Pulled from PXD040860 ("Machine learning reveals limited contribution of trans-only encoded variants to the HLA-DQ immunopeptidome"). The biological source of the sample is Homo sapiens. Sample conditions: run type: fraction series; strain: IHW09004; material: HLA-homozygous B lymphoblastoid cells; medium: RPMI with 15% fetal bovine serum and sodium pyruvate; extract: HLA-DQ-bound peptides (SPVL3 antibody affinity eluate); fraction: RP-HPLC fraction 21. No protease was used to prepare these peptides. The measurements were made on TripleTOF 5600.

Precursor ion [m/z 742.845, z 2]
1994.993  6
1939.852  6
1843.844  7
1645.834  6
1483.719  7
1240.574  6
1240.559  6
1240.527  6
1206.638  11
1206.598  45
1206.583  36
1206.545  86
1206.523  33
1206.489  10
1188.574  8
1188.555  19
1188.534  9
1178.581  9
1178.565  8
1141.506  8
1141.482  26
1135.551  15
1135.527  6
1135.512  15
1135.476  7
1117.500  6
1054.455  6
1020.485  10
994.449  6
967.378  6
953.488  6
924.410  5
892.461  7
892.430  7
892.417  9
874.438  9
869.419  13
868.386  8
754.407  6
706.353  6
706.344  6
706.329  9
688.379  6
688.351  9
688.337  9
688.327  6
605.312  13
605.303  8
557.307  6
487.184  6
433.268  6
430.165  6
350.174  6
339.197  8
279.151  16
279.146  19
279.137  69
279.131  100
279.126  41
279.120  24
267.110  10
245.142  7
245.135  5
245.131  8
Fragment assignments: 279.131 [y2 +PY] | 350.174 [y3 +A] | 267.110 [b2 +HE] | 605.303 [b5 +PLQ] | 706.353 [b6 +T] | 892.430 [b7 +W] | 1020.485 [b8 +Q] | 1135.512 [b9 +D] | 1206.545 [b10 +A] | 688.337 [b6-H2O] | 874.438 [b7-H2O] | 1117.500 [b9-H2O] | 1188.534 [b10-H2O]
Match: HEPLQTWQDAPY
Estimated confidence: 0.99
Mods: none
Chemical formula: C68H93N17O21
Calculated monoisotopic mass: 1483.6732 Da
Explained intensity: 31%
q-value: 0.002
Protein: Transmembrane protein 87A (TMEM87A, Q8NBN3)
Observed mass: 1483.675 Da